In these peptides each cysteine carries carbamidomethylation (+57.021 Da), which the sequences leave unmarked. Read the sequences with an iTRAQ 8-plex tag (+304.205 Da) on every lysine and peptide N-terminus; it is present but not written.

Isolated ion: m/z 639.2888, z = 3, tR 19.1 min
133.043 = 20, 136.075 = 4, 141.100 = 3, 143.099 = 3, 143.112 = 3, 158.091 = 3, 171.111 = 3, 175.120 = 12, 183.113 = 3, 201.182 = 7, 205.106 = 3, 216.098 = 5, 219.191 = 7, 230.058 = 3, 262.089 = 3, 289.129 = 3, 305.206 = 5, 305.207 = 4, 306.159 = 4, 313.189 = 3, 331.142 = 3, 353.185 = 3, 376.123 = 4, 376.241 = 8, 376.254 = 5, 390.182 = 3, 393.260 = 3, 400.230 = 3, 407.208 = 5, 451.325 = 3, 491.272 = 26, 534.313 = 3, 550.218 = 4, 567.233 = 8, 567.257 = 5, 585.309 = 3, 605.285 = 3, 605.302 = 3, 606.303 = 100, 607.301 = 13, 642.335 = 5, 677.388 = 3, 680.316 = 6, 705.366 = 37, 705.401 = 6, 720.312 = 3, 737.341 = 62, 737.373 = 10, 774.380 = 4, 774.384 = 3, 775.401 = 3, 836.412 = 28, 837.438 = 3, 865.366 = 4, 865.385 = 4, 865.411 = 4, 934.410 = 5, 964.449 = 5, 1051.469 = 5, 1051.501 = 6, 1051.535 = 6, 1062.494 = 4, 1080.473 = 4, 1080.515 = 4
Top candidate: ADDVCSQVGLCTMR
P(correct): 99%
Mods: only the fixed ones | Monoisotopic mass: 1914.8905 Da | Intensity explained: 74% | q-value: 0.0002 | Neutral mass: 1914.845 Da
Peak assignments:
b3	606.303
y6	737.341
b4	705.366
y7	836.412
b2	491.272
immonium C(cam)	133.043
b3+i	607.301
y1	175.120
y4	567.233
y9	1051.501
y5	680.316
b1	376.254
y3	407.208
y8	964.449
internal-SQ	216.098
b6-H2O	934.410
b5	865.411
b7	1080.473
b7-H2O	1062.494
y2	306.159
internal-CSQ	376.123
cleaved tag	305.207
y4-NH3	550.218
y2-NH3	289.129
y6-NH3	720.312
y1-NH3	158.091
internal-GL	171.111
internal-GLC	331.142
y3-NH3	390.182
internal-CT	262.089

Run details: Taxon: Arachis hypogaea. Sample conditions: run type: fraction series; material: shell; extract: high-pH reversed-phase peptide fraction; itraq channels: mixed treatment conditions. Digested with trypsin. These spectra were measured on TripleTOF 5600.